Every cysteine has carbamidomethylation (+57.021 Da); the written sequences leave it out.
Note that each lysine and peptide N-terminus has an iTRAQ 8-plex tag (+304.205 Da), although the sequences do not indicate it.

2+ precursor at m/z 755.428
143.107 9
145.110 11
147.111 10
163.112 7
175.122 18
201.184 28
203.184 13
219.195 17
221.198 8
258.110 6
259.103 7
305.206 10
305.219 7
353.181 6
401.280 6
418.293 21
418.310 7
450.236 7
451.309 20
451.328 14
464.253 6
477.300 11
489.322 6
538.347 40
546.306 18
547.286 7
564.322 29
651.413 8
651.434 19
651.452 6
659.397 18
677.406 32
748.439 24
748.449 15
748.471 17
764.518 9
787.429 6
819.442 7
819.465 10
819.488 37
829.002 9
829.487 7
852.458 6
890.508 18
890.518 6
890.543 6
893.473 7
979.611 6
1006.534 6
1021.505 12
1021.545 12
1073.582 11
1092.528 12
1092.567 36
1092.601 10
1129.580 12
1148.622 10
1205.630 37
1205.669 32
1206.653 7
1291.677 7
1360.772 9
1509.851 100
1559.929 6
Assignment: IASFEQELLR [90%]
Modified residues: only the fixed ones
Calculated mass: 1508.8505 Da
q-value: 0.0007
Precursor neutral mass: 1508.841 Da
Stretches of unproven order: S3-F4, E5-E7
Explained peaks: 1509.851 parent+, 1205.630 b8-NH3+, 1092.567 y9+, 418.293 b1+, 175.122 y1+, 1021.545 y8+, 787.429 y6+, 401.280 y3+

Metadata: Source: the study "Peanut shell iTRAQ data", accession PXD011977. Organism of origin: Arachis hypogaea. Experimental condition: run type: fraction series; material: shell; extract: high-pH reversed-phase peptide fraction; itraq channels: mixed treatment conditions. The protein sample was treated with trypsin for digestion. Data acquired on TripleTOF 5600.